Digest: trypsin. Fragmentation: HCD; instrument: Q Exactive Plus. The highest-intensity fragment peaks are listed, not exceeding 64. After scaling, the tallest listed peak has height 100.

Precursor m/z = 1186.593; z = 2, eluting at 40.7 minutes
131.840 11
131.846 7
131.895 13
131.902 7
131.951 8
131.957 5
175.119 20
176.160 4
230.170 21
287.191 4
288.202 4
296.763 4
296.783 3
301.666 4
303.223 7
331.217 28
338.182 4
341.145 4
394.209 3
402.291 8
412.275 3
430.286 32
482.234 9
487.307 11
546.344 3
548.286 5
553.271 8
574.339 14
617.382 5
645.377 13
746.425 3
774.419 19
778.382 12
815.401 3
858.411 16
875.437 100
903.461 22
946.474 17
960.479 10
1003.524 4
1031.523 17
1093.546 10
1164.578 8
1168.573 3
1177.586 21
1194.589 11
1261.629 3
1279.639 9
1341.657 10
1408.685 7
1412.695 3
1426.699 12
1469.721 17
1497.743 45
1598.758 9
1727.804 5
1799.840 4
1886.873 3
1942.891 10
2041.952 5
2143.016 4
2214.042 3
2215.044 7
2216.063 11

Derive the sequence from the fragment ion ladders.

Given a precursor m/z of 1186.593 and a charge of 2+, the neutral mass equals 2371.171 Da.

We read the y series from the C-terminus, starting from water plus a proton (19.018):
y1 175.119: +156.101 = R
y2 338.182: +163.063 = Y
y4 482.234: +144.052 = a gap that may be G + S (this step gives no order)
y5 553.271: +71.037 = A
y7 778.382: +225.111 = a gap that may be P + Q (this step gives no order)
y8 875.437: +97.055 = P
y9 946.474: +71.037 = A
y10 1093.546: +147.072 = F
y11 1194.589: +101.043 = T
y12 1341.657: +147.068 = F
y13 1412.695: +71.038 = A
y14 1469.721: +57.026 = G
y15 1598.758: +129.037 = E
y16 1727.804: +129.046 = E
y? 1942.891: +215.087 = a gap that may be N + T, or Q + S (this step gives no order)
y? 2041.952: +99.061 = V
Subtract the last y ion from the whole peptide (MH+): 330.23 = T with the terminal +229.16

b series, read from the N-terminus, starting from a proton (1.007):
b1 331.217: +330.210 = T with the terminal +229.16
b2 430.286: +99.069 = V
b3 487.307: +57.021 = G
b4 574.339: +87.032 = S
b5 645.377: +71.038 = A
b6 774.419: +129.042 = E
b7 903.461: +129.042 = E
b8 960.479: +57.018 = G
b9 1031.523: +71.044 = A
b11 1279.639: +248.116 = a gap that may be F + T (this step gives no order)
b12 1426.699: +147.060 = F
b13 1497.743: +71.044 = A

Reading, N- to C-terminus: (+229.16)-TVGSAEEGAFTFAP(225.111 Da)A(144.052 Da)YR (unresolved stretches are given as masses).

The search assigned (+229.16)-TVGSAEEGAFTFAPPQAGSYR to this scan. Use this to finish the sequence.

PQ accounts for the 225.111 gap (calc. 225.111).
GS accounts for the 144.052 gap (calc. 144.053).
Its calculated mass is 2371.165 Da, and the precursor gives 2371.171.

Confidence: 99%
Interpreted peaks: 875.437 = y8; 1497.743 = b13; 430.286 = b2; 331.217 = b1; 903.461 = b7; 230.170 = tag ion; 1177.586 = precursor-H2O++; 175.119 = y1; 774.419 = b6; 1469.721 = y14; 1031.523 = b9; 946.474 = y9; 858.411 = y8-NH3; 574.339 = b4; 645.377 = b5; 778.382 = y7; 1426.699 = b12; 1194.589 = y11; 487.307 = b3; 1942.891 = y19; 960.479 = b8; 1341.657 = y12; 1093.546 = y10; 1279.639 = b11; 1598.758 = y15; 482.234 = y4; 553.271 = y5; 402.291 = a2; 303.223 = a1; 1408.685 = b12-H2O; 2041.952 = y20; 617.382 = a5; 1727.804 = y16; 1003.524 = a9; 338.182 = y2; 412.275 = b2-H2O; 1412.695 = y13; 1261.629 = b11-H2O; 746.425 = a6; 546.344 = a4; 394.209 = int(APPQ)